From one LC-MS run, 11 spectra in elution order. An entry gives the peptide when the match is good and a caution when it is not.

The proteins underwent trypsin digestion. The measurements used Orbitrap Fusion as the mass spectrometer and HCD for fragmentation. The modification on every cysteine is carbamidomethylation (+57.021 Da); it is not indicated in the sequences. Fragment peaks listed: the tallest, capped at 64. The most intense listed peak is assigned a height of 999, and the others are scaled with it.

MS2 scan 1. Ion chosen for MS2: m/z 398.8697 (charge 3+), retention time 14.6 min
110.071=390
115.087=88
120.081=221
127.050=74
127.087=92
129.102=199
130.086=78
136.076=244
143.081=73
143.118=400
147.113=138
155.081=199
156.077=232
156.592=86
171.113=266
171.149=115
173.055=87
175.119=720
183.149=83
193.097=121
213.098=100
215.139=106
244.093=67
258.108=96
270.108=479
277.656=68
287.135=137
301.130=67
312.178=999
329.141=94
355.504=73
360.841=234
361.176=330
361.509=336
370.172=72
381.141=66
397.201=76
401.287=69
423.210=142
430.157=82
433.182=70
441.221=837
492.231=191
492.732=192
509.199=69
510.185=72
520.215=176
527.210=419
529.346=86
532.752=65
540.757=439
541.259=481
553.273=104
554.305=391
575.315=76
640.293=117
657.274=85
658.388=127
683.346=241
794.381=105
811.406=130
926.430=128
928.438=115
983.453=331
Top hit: IPGDQEIEHR at M+1
Est. probability: 0.99
Cleavages seen: 9 of 9; Observed mass: 1193.587 Da (M+1 peak)
Peaks accounted for: 175.119: y(1) +R; 312.178: y(2) +H; 156.592: y(2)(2+); 441.221: y(3) +E; 554.305: y(4) +I; 277.656: y(4)(2+); 683.346: y(5) +E; 811.406: y(6) +Q; 926.430: y(7) +D; 983.453: y(8) +G; 492.231: y(8)(2+); 540.757: y(9)(2+) +P; 360.841: y(9)(3+); 640.293: b(6); 423.210: y(3)-H2O; 794.381: y(6)-NH3; 397.201: y(6)-H2O(2+); 183.149: a(2); 127.087: internal PG-CO; 155.081: internal PG; 173.055: internal GD; 244.093: internal DQ; 258.108: internal QE; 270.108: internal PGD; 430.157: internal GDQE; 527.210: internal PGDQE; 110.071: immonium H; 361.176: y(9)(3+) iso1; 361.509: y(9)(3+) iso2; 492.732: y(8)(2+) iso1; 541.259: y(9)(2+) iso1

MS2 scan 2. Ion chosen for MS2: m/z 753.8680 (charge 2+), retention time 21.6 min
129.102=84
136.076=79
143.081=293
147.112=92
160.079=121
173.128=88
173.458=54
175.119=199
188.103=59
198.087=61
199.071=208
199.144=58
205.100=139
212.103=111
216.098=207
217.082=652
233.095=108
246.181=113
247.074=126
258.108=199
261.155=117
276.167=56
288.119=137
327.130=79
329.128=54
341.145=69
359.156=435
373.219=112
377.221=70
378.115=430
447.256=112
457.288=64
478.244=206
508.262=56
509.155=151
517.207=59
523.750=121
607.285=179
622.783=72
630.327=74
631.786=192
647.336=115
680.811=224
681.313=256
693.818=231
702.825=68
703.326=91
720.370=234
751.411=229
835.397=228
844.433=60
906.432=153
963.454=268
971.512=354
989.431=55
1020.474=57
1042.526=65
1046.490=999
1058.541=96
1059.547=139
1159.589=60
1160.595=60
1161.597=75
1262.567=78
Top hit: MTNTSPNLAESVNK at M+1
Est. probability: 0.90
Cleavages seen: 8 of 13; Observed mass: 1505.721 Da (M+1 peak)
Peaks accounted for: 147.112: y(1) +K; 261.155: y(2) +N; 447.256: y(4) +SV; 647.336: y(6) +AE; 971.512: y(9) +PNL; 1058.541: y(10) +S; 1159.589: y(11) +T; 233.095: b(2) +MT; 129.102: y(1)-H2O; 329.128: b(3)-H2O; 517.207: b(5)-H2O; 205.100: a(2); 1059.547: y(10) iso1; 1160.595: y(11) iso1; 1161.597: y(11) iso2

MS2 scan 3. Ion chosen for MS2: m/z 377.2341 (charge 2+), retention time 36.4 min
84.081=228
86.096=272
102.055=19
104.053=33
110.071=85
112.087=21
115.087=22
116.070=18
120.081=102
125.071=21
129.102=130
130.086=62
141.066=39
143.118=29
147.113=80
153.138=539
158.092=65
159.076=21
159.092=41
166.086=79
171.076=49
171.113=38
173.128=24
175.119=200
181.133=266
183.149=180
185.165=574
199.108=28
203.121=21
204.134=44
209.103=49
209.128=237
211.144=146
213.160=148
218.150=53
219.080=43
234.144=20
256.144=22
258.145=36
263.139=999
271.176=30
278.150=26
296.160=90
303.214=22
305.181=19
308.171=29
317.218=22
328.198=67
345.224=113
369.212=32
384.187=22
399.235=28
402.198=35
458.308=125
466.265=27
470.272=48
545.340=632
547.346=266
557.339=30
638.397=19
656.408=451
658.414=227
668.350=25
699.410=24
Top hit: PTLGPLR
Est. probability: 0.65
Observed mass: 752.454 Da
Peaks accounted for: 175.119: y(1) +R; 656.408: y(6); 199.108: b(2) +PT; 369.212: b(4) +LG; 466.265: b(5) +P; 158.092: y(1)-NH3; 271.176: y(2)-NH3; 638.397: y(6)-H2O; 171.113: a(2); 86.096: immonium L/I; 112.087: immonium R-NH3

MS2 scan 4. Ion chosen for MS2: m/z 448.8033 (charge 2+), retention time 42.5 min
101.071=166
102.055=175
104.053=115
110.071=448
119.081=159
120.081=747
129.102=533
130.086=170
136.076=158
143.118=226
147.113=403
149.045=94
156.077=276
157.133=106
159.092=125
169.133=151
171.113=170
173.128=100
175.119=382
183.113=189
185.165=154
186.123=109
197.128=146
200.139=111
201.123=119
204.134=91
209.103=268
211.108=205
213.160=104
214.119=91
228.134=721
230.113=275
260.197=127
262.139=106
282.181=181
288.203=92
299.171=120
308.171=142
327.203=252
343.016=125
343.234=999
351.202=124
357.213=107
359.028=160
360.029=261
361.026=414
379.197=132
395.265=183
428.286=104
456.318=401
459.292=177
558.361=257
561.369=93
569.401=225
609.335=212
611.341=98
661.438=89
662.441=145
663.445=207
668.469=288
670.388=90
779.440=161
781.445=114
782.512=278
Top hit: INVILPVK at M+1
Est. probability: 0.99
Cleavages seen: 6 of 7; Observed mass: 895.592 Da (M+1 peak)
Peaks accounted for: 147.113: y(1) +K; 343.234: y(3) +PV; 456.318: y(4) +L; 569.401: y(5) +I; 668.469: y(6) +V; 782.512: y(7) +N; 228.134: b(2) +IN; 327.203: b(3) +V; 129.102: y(1)-H2O; 130.086: y(1)-NH3; 211.108: b(2)-NH3; 200.139: a(2)

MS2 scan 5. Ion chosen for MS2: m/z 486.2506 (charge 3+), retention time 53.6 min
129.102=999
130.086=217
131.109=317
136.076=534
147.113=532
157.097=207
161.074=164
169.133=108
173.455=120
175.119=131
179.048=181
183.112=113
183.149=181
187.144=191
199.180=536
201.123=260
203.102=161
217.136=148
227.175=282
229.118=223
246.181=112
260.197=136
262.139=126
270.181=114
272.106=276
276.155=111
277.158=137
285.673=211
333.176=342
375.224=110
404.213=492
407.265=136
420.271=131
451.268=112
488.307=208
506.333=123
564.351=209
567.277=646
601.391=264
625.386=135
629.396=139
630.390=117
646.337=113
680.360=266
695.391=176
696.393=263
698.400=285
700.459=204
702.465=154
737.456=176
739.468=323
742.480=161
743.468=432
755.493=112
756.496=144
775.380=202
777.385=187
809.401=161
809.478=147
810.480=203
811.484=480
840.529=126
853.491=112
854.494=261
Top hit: KISWMEIYAGEK at M+2
Est. probability: 0.99
Cleavages seen: 7 of 11; Observed mass: 1455.730 Da (M+2 peak)
Peaks accounted for: 147.113: y(1) +K; 276.155: y(2) +E; 333.176: y(3) +G; 404.213: y(4) +A; 567.277: y(5) +Y; 680.360: y(6) +I; 809.401: y(7) +E; 646.337: b(5); 775.380: b(6) +E; 129.102: y(1)-H2O; 130.086: y(1)-NH3; 136.076: immonium Y

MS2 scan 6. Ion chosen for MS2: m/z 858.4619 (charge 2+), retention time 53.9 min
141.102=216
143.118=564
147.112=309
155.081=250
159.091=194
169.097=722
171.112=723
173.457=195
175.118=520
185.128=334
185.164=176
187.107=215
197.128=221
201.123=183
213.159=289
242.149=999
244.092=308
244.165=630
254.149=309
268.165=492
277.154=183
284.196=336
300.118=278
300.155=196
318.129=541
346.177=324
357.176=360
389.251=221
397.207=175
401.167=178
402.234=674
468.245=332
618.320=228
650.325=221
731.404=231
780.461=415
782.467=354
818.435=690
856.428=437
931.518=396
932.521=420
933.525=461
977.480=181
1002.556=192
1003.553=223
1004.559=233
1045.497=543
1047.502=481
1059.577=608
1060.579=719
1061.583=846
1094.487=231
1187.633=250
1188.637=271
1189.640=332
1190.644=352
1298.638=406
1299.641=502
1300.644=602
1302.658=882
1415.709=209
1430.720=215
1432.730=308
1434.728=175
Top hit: AVIQDQGALSLNDTLR at M+2
Est. probability: 0.99
Cleavages seen: 12 of 15; Observed mass: 1714.909 Da (M+2 peak)
Peaks accounted for: 175.118: y(1) +R; 389.251: y(3) +TL; 618.320: y(5) +ND; 731.404: y(6) +L; 818.435: y(7) +S; 931.518: y(8) +L; 1002.556: y(9) +A; 1059.577: y(10) +G; 1187.633: y(11) +Q; 1302.658: y(12) +D; 1430.720: y(13) +Q; 171.112: b(2) +AV; 284.196: b(3) +I; 143.118: a(2); 242.149: internal GAL; 357.176: internal IQD; 932.521: y(8) iso1; 933.525: y(8) iso2; 1003.553: y(9) iso1; 1004.559: y(9) iso2; 1060.579: y(10) iso1; 1061.583: y(10) iso2; 1188.637: y(11) iso1; 1189.640: y(11) iso2; 1190.644: y(11) iso3

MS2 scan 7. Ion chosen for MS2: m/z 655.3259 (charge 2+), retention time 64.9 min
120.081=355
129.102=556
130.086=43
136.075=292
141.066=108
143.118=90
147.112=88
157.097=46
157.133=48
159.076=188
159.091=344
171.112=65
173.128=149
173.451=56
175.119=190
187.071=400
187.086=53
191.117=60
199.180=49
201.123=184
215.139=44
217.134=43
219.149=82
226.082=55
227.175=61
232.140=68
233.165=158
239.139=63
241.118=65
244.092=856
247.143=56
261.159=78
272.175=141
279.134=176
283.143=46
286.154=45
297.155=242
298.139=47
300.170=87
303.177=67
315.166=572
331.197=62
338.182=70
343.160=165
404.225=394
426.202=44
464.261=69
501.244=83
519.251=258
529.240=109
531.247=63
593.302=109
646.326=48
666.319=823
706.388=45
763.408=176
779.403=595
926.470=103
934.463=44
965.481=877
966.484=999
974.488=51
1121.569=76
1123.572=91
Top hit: GEGVWLFDTAGR at M+2
Est. probability: 0.99
Cleavages seen: 10 of 11; Observed mass: 1308.637 Da (M+2 peak)
Peaks accounted for: 175.119: y(1) +R; 232.140: y(2) +G; 303.177: y(3) +A; 404.225: y(4) +T; 519.251: y(5) +D; 666.319: y(6) +F; 779.403: y(7) +L; 965.481: y(8) +W; 1121.569: y(10) +GV; 187.071: b(2) +GE; 244.092: b(3) +G; 343.160: b(4) +V; 529.240: b(5) +W; 286.154: y(3)-NH3; 501.244: y(5)-H2O; 226.082: b(3)-H2O; 159.076: a(2); 315.166: a(4); 129.102: internal GV-CO; 157.097: internal GV; 233.165: internal LF-CO; 261.159: internal LF; 272.175: internal WL-CO; 300.170: internal WL; 120.081: immonium F; 159.091: immonium W; 966.484: y(8) iso1

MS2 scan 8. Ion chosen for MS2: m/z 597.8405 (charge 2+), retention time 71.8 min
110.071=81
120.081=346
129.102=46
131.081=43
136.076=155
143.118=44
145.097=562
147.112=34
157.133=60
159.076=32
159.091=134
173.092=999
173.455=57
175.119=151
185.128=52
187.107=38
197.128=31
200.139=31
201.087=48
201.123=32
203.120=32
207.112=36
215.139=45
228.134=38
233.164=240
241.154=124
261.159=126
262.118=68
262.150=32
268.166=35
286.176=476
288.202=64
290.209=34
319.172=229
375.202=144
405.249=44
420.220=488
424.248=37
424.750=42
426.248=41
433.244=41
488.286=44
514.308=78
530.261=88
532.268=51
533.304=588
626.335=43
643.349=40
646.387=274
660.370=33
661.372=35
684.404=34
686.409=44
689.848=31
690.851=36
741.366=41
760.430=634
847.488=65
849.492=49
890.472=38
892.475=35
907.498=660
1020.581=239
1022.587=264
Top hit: TALFNLLTGSR at M+2
Est. probability: 0.99
Cleavages seen: 9 of 10; Observed mass: 1193.666 Da (M+2 peak)
Peaks accounted for: 175.119: y(1) +R; 262.150: y(2) +S; 319.172: y(3) +G; 420.220: y(4) +T; 533.304: y(5) +L; 646.387: y(6) +L; 760.430: y(7) +N; 907.498: y(8) +F; 1020.581: y(9) +L; 173.092: b(2) +TA; 286.176: b(3) +L; 433.244: b(4) +F; 660.370: b(6) +NL; 890.472: y(8)-NH3; 268.166: b(3)-H2O; 530.261: b(5)-NH3; 643.349: b(6)-NH3; 145.097: a(2); 405.249: a(4); 131.081: internal TG-CO; 157.133: internal AL-CO; 159.076: internal TG; 185.128: internal AL; 197.128: internal LT-H2O; 200.139: internal NL-CO; 215.139: internal LT; 228.134: internal NL; 233.164: internal LF-CO; 261.159: internal LF; 262.118: internal FN; 375.202: internal LFN; 488.286: internal LFNL; 120.081: immonium F; 661.372: b(6) iso1

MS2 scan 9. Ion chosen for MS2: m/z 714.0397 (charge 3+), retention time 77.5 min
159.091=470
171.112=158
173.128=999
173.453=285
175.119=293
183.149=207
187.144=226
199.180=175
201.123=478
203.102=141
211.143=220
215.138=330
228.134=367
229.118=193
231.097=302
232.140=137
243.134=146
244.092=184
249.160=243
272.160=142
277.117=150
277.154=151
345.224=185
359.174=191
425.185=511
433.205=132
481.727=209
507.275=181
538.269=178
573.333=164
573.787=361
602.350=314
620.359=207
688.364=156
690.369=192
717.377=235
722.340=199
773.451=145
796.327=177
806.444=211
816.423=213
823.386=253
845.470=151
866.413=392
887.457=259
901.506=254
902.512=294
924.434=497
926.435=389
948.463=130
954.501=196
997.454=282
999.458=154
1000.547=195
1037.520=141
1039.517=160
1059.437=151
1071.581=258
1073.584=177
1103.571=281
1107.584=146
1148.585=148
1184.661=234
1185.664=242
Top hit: INMIYEGTNTVQSLDLLGR at M+3
Est. probability: 0.90
Cleavages seen: 8 of 18; Observed mass: 2139.097 Da (M+3 peak)
Peaks accounted for: 175.119: y(1) +R; 232.140: y(2) +G; 345.224: y(3) +L; 573.333: y(5) +DL; 773.451: y(7) +SL; 901.506: y(8) +Q; 228.134: b(2) +IN; 359.174: b(3) +M; 902.512: y(8) iso1

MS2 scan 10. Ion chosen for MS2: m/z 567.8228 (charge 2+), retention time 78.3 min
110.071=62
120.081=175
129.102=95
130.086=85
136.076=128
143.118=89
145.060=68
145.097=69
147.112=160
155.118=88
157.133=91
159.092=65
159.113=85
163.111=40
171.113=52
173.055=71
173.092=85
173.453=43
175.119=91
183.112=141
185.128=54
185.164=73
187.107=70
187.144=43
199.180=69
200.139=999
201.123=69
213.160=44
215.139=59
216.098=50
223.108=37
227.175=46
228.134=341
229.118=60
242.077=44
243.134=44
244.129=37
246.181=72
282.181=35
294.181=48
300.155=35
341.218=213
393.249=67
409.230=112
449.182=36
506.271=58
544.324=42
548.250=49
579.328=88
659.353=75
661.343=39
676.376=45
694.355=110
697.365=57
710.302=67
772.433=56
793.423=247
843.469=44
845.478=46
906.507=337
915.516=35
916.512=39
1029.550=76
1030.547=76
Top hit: NLLVDWFVK at M+1
Est. probability: 0.99
Cleavages seen: 7 of 8; Observed mass: 1133.631 Da (M+1 peak)
Peaks accounted for: 147.112: y(1) +K; 246.181: y(2) +V; 393.249: y(3) +F; 579.328: y(4) +W; 694.355: y(5) +D; 793.423: y(6) +V; 906.507: y(7) +L; 228.134: b(2) +NL; 341.218: b(3) +L; 129.102: y(1)-H2O; 130.086: y(1)-NH3; 200.139: a(2); 185.164: internal LV-CO; 199.180: internal LL-CO; 213.160: internal LV; 227.175: internal LL; 449.182: internal DWF; 548.250: internal VDWF; 120.081: immonium F; 159.092: immonium W

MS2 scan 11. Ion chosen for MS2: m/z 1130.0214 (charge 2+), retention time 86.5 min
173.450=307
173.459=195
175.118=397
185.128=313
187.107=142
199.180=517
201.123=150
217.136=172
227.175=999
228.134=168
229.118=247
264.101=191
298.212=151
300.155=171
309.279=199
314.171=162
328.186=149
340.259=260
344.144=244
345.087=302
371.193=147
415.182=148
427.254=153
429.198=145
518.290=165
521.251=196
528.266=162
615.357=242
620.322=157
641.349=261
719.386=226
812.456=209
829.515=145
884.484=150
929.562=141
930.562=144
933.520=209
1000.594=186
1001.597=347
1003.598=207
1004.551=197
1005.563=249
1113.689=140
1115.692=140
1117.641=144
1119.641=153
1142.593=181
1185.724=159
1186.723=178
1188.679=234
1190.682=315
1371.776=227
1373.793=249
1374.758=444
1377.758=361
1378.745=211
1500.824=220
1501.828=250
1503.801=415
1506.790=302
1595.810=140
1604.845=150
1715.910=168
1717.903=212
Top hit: LLEGATQVSCSGFGQVMIDNM at M+2
Est. probability: 0.45
Observed mass: 2258.028 Da (M+2 peak)
Peaks accounted for: 264.101: y(2) +NM; 227.175: b(2) +LL; 812.456: b(8); 199.180: a(2)